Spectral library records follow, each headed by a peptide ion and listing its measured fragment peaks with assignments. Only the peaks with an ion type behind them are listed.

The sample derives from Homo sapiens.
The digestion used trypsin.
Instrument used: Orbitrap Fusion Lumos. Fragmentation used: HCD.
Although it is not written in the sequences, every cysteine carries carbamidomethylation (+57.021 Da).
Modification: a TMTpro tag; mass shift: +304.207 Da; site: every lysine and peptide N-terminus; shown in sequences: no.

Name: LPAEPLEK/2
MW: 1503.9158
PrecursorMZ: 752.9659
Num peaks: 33
141.102 1 internal PA-CO
169.097 2 internal PA
298.139 8 internal PAE
305.214 21 intact tag
340.186 2 internal EPL
390.304 35 a1
395.192 2 internal PAEP
395.753 2 y4²⁺
418.299 100 b1
451.320 25 y1
508.276 2 internal PAEPL
515.352 2 b2
544.320 3 y7²⁺
558.395 2 a3
562.351 2 y2-H2O
580.363 13 y2
586.389 8 b3
637.319 5 internal PAEPLE
687.436 4 a4
693.447 3 y3
715.432 24 b4
743.960 1 precursor-H2O²⁺
772.489 2 y4-H2O
790.500 73 y4
812.483 1 b5
897.573 2 a6
901.531 5 y5-H2O
919.542 9 y5
925.568 3 b6
990.580 4 y6
1054.611 7 b7
1069.621 4 y7-H2O
1087.631 84 y7
Confidence: 99%

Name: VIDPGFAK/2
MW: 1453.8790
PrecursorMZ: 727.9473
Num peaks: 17
305.214 9 intact tag
376.288 12 a1
404.283 32 b1
451.320 15 y1
489.372 1 a2
517.367 12 b2
522.357 12 y2
632.394 69 b3
669.425 5 y3
718.943 2 precursor-H2O²⁺
786.468 3 b5
823.500 100 y5
905.541 3 a6
933.537 5 b6
938.527 12 y6
1004.573 6 b7
1051.610 10 y7
Confidence: 98%

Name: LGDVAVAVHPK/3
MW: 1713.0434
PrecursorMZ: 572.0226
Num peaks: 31
110.071 37 immonium H
209.139 1 internal VH-CO
235.118 2 internal HP
237.134 3 internal VH
242.150 1 internal AVA
274.690 7 y2²⁺
305.214 4 intact tag
308.171 1 internal AVH
343.219 10 y3²⁺
390.303 1 a1
418.298 6 b1
451.320 24 y1
548.373 100 y2
562.859 1 y8²⁺
583.847 2 b9²⁺
590.347 17 b3
667.421 3 y3-H2O
685.432 9 y3
689.416 21 b4
732.457 1 a5
760.452 53 b5
784.500 3 y4
831.527 2 a6
855.537 3 y5
859.521 19 b6
930.558 40 b7
1001.631 2 a8
1025.642 1 y7
1029.626 22 b8
1166.678 1 b9
1296.763 1 y10
Confidence: 99%